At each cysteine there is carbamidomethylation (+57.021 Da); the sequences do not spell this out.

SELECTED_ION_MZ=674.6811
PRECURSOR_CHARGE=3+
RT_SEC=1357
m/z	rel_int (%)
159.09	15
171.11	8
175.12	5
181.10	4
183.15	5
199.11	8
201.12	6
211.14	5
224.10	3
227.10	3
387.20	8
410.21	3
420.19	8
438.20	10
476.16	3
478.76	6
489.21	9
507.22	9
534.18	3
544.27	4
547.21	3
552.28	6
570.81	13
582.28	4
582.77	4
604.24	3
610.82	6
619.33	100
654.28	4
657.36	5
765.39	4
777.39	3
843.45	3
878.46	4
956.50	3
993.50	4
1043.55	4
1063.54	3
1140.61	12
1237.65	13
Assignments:
* 175.12 = y1+ +R
* 387.20 = y3+ +PD
* 1043.55 = y9+
* 1140.61 = y10+ +P
* 570.81 = y10++
* 1237.65 = y11+ +P
* 619.33 = y11++
* 438.20 = b5+
* 610.82 = y11-NH3++
* 420.19 = b5-H2O+
* 507.22 = b6-H2O+
* 410.21 = a5+
* 171.11 = int PT-CO
* 181.10 = int PT-H2O
* 183.15 = int LP-CO
* 199.11 = int PT
* 211.14 = int LP
Likeliest peptide: (pyro)-QGAPTSFLPPEASQLKPDR [0.90]
PTMs: cyclisation to pyroglutamate on the N-terminus
Elemental formula: C90H140N24O29
Mass error: -0.2 ppm
Share of listed intensity explained: 68%
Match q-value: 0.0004
Taxon: Homo sapiens
Neutral mass: 2021.021 Da

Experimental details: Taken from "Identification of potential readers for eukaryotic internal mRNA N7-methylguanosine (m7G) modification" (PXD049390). The sample was sourced from Homo sapiens. The sample: strain: HepG2; material: cell lysate; extract: biotinylated RNA probe streptavidin pull-down; fraction: gel band 03. Digested with trypsin. Instrument: Orbitrap Fusion Lumos.